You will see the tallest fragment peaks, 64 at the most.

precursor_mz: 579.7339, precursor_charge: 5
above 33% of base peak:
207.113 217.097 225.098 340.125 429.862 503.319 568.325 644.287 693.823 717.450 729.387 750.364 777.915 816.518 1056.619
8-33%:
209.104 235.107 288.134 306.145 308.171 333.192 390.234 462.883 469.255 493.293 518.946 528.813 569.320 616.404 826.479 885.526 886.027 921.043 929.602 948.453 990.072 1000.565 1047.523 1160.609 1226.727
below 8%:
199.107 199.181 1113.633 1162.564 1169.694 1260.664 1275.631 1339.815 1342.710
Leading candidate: FSALASQLVHAPPVHLGIPSLHSFIKK
Match confidence: 0.90
Modifications: none; Precursor error: +0.0 ppm; Intensity explained: 24%; Protein's organism: Mus musculus
Labelled peaks: y9 (1056.619), y9(2+) (528.813), y10 (1169.694), y11 (1226.727), y12 (1339.815), y16(2+) (885.526), y17(2+) (921.043), b2 (235.107), b3 (306.145), b2-H2O (217.097), b3-H2O (288.134), a2 (207.113), int(VHA) (308.171), y16(2+) 13C (886.027)
Likely also present: SHDPEEAIRHDVIVTIITAAK (4+, m/z 579.56): b2 (225.098), b3 (340.125), y4 (390.234), y5 (503.319), y6 (616.404), y7 (717.450), y8 (816.518), y9 (929.602)

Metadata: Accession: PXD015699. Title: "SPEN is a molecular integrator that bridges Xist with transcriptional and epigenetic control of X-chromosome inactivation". The sample was obtained from Mus musculus. The study asks how the Xist-binding protein SPEN mediates gene silencing during X-chromosome loss of activity in mouse embryos and embryonic stem cells. Proteomics after GFP-trap pull-down from nuclear extracts was used to identify protein partners of SPEN's SPOC domain. Conditions of this sample: material: nuclear extract; extract: GFP-trap immunoprecipitate. Proteins were subjected to digestion with trypsin. Peptides were fragmented with HCD and the spectra were recorded on Q Exactive HF-X.